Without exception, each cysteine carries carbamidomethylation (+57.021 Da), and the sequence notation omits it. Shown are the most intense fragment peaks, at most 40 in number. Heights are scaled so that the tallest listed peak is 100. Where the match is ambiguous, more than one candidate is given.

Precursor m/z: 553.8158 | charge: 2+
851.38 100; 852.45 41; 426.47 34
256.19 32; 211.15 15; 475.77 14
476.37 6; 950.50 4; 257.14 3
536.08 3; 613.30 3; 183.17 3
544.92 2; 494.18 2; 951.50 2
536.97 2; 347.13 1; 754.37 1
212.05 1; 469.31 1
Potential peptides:
1. GVVPFIFQ(deam)AK, good, 95%
Modifications: deamidation on Q8
Chemical formula: C55H83N11O13
Calculated mass: 1105.6172 Da
Explained intensity: 88%
Backbone bonds with an ion: 5 of 9
Protein: Collagen alpha-3(VI) chain (Col6a3, E9PWQ3)
Position in protein: 966-975
Organism: Mus musculus
Precursor neutral mass: 1105.617 Da
Residues whose order the peaks leave open: G1-V2, F5-I6, Q8-K10
Interpreted peaks: {"256.19": "b3+", "347.13": "y3+", "426.47": "y7++", "475.77": "y8++", "494.18": "y4+", "544.92": "prec-H2O++", "613.30": "b6+", "754.37": "y6+", "851.38": "y7+", "852.45": "y7+ iso1", "950.50": "y8+", "951.50": "y8+ iso1"}

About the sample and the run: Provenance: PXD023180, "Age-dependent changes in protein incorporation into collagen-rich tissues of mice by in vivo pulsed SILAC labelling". Organism: Mus musculus. Sample details: treatment: pulsed SILAC heavy lysine diet. Protein cleavage by trypsin. Peptide fragmentation: CID. Low-resolution MS/MS; allow 0.5 m/z on fragment masses.